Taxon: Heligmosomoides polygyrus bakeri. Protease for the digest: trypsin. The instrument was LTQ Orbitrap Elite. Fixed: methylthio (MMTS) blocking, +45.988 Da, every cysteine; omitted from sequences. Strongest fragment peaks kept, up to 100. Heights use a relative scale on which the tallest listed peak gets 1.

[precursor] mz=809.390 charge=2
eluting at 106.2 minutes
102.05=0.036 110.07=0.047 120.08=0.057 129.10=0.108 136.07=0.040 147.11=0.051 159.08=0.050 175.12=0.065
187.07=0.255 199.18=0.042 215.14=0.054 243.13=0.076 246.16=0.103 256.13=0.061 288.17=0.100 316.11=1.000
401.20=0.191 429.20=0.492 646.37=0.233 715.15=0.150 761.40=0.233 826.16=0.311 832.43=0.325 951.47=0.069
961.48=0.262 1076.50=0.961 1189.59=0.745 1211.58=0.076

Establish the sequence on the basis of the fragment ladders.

The precursor m/z of 809.390 at charge 2+ translates to a neutral mass of 1616.765 Da.

The y ions, taken from the C-terminus, build up from water plus a proton (19.018):
y1 175.12: +156.10 = R
y2 246.16: +71.04 = A
y? 646.37: +400.21 = a stretch of undetermined residues
y? 761.40: +115.03 = D
y? 832.43: +71.03 = A
y? 961.48: +129.05 = E
y? 1076.50: +115.02 = D
y? 1189.59: +113.09 = L/I
Step from the last y ion to MH+: 428.18 = a stretch of undetermined residues

Starting from a proton (1.007), the b series reads from the N-terminus:
b? 187.07: +186.06 = maybe W, or A + D, or E + G; order not shown
b? 316.11: +129.04 = E
b? 429.20: +113.09 = L/I

Putting the steps together: [186.06]ELLDEAD[400.21]AR. This is not a full sequence. L = Leu or Ile.

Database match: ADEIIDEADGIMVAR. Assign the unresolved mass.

The gap of 186.06 is AD, calculated 186.064.
The gap of 400.21 is GIMV, calculated 400.214.
The peptide's calculated mass is 1616.772 Da.

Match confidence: secure
Assignments: imm E at 102.05; a2 at 159.08; y1 at 175.12; b2 at 187.07; int(EI-CO) at 215.14; int(EI) at 243.13; y2 at 246.16; b3 at 316.11; a4 at 401.20; b4 at 429.20; y6 at 646.37; y7 at 761.40; y8 at 832.43; y9 at 961.48; y10 at 1076.50; y11 at 1189.59